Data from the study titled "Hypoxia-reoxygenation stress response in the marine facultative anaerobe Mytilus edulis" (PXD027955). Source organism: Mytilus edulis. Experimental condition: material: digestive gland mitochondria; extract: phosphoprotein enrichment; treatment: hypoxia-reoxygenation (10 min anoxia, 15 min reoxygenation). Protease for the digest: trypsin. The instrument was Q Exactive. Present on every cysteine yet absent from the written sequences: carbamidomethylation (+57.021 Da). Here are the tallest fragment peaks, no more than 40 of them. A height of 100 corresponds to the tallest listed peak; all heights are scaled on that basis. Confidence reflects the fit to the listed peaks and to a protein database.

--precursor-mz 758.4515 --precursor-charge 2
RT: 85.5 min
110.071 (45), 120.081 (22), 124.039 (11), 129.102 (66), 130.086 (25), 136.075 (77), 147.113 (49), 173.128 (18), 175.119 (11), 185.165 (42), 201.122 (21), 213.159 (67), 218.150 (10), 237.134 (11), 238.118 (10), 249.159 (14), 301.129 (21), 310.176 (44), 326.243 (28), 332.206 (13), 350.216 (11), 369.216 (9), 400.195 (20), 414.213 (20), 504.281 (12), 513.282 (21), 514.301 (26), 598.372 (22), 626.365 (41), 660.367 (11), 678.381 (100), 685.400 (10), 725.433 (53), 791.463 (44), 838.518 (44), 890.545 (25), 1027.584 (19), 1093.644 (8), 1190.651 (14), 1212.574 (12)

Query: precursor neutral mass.
Using (m/z − 1.00728) × 2, the mass is 1514.888 Da.

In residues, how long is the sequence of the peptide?
Peptide length = 13 residues.

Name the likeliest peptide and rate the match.
VLLYHVIPGTIYK - almost certain

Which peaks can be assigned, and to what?
110.071  Imm-H
129.102  y1-H2O
130.086  y1-NH3
136.075  Imm-Y
147.113  y1
185.165  a2
213.159  b2
237.134  int HV
301.129  int YH
310.176  y2
326.243  b3
350.216  int HVI
369.216  int IPGT
400.195  int YHV
414.213  int LYH
513.282  int LYHV
514.301  y9++
598.372  a5
626.365  b5
660.367  y6-H2O
678.381  y6
685.400  b12++
725.433  b6
791.463  y7
838.518  b7
1027.584  y9
1093.644  b10
1190.651  y10

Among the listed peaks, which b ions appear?
b2, b3, b5, b6, b7, b10 and b12.